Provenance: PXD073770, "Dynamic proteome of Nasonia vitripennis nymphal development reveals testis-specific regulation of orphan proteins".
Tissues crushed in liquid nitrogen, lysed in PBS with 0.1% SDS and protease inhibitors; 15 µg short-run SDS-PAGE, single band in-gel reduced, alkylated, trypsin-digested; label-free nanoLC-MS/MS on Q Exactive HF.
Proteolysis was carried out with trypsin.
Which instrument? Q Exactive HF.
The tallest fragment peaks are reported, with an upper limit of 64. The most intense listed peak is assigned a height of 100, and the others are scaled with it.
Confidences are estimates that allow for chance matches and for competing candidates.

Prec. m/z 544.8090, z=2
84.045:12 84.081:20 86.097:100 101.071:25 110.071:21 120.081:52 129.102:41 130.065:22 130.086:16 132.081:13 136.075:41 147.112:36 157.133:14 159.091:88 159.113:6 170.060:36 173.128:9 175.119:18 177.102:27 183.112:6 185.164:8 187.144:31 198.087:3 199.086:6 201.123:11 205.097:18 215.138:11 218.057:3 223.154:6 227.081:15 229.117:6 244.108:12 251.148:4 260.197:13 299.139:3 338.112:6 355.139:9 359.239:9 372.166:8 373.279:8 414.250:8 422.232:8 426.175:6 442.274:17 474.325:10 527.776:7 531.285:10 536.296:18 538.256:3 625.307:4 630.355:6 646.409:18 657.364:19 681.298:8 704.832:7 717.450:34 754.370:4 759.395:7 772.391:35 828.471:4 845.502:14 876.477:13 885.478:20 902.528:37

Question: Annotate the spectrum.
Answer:
84.05	imm Q-NH3
84.08	imm K-NH3
86.10	imm L/I
101.07	imm Q
129.10	y1-H2O
130.09	y1-NH3
147.11	y1
159.09	imm W
244.11	b2
260.20	y2
355.14	b3-NH3
372.17	b3
373.28	y3
414.25	y8-H2O++
426.18	b4-NH3
474.33	y4
536.30	p-NH3++
646.41	y6
717.45	y7
828.47	y8-NH3
845.50	y8
902.53	y9

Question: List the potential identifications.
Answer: {"WGQATATLLK": "99%"}

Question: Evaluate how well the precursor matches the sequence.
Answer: The calculated m/z comes out at 544.8086, for an error of +0.8 ppm.

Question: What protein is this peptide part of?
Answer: palmitoyl-protein hydrolase (A0A7M7G4V1), residues 185 to 194.